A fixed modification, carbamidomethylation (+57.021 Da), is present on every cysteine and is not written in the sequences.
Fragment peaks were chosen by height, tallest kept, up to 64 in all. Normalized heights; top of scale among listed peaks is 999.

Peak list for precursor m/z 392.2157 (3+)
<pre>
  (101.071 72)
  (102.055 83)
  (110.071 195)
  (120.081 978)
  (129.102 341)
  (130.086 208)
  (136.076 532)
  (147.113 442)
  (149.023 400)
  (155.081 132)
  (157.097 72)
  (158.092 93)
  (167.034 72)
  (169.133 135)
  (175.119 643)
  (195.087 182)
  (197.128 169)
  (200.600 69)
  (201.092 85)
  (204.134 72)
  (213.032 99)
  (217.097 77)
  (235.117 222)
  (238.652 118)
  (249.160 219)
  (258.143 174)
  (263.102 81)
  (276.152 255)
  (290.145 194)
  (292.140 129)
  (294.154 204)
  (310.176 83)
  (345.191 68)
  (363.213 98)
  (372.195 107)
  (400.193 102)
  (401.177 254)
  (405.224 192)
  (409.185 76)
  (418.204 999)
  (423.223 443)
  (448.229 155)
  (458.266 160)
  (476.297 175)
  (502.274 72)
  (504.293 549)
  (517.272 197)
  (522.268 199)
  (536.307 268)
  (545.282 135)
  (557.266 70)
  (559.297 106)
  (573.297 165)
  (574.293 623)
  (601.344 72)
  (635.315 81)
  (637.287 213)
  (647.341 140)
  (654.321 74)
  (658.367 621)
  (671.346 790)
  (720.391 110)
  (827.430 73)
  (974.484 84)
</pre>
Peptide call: IPHGVPGVQDR, almost certain
Mods: none; Chemical formula: C51H83N17O15; Theoretical neutral mass: 1173.6255 Da; Precursor mass error: -0.2 ppm; Intensity explained: 56%; Bond coverage: 8 of 10; Protein's organism: Danio rerio
Marked peaks:
<pre>
  (101.071 72) "imm. Q"
  (102.055 83) "n/a"
  (110.071 195) "imm. H"
  (120.081 978) "n/a"
  (129.102 341) "int(GV-CO)"
  (130.086 208) "n/a"
  (136.076 532) "n/a"
  (147.113 442) "n/a"
  (149.023 400) "n/a"
  (155.081 132) "int(PG)"
  (157.097 72) "int(GV)"
  (158.092 93) "y1-NH3"
  (167.034 72) "n/a"
  (169.133 135) "int(VP-CO)"
  (175.119 643) "y1"
  (195.087 182) "int(HG)"
  (197.128 169) "int(VP)"
  (200.600 69) "y3-H2O(2+)"
  (201.092 85) "y3-NH3(2+)"
  (204.134 72) "n/a"
  (213.032 99) "n/a"
  (217.097 77) "n/a"
  (235.117 222) "int(PH)"
  (238.652 118) "n/a"
  (249.160 219) "n/a"
  (258.143 174) "n/a"
  (263.102 81) "n/a"
  (276.152 255) "n/a"
  (290.145 194) "y2"
  (292.140 129) "int(PHG)"
  (294.154 204) "int(HGV)"
  (310.176 83) "n/a"
  (345.191 68) "n/a"
  (363.213 98) "n/a"
  (372.195 107) "n/a"
  (400.193 102) "y3-H2O"
  (401.177 254) "y3-NH3"
  (405.224 192) "b4"
  (409.185 76) "n/a"
  (418.204 999) "y3"
  (423.223 443) "n/a"
  (448.229 155) "n/a"
  (458.266 160) "n/a"
  (476.297 175) "a5"
  (502.274 72) "n/a"
  (504.293 549) "b5"
  (517.272 197) "y4"
  (522.268 199) "y10-H2O(2+)"
  (536.307 268) "n/a"
  (545.282 135) "int(PHGVPG)"
  (557.266 70) "y5-NH3"
  (559.297 106) "n/a"
  (573.297 165) "n/a"
  (574.293 623) "y5"
  (601.344 72) "b6"
  (635.315 81) "n/a"
  (637.287 213) "n/a"
  (647.341 140) "n/a"
  (654.321 74) "y6-NH3"
  (658.367 621) "b7"
  (671.346 790) "y6"
  (720.391 110) "n/a"
  (827.430 73) "y8"
  (974.484 84) "n/a"
</pre>

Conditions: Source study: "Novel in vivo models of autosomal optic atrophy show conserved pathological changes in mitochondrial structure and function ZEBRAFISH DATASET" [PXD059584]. The sample was taken from Danio rerio. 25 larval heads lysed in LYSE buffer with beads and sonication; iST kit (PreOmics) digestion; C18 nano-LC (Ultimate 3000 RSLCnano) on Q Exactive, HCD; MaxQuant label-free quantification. Recorded for this sample: material: larval heads. Proteins were proteolysed with trypsin. Note that the instrument was Q Exactive. Fragment peaks have been charge-reduced to 1+ wherever their charge could be determined.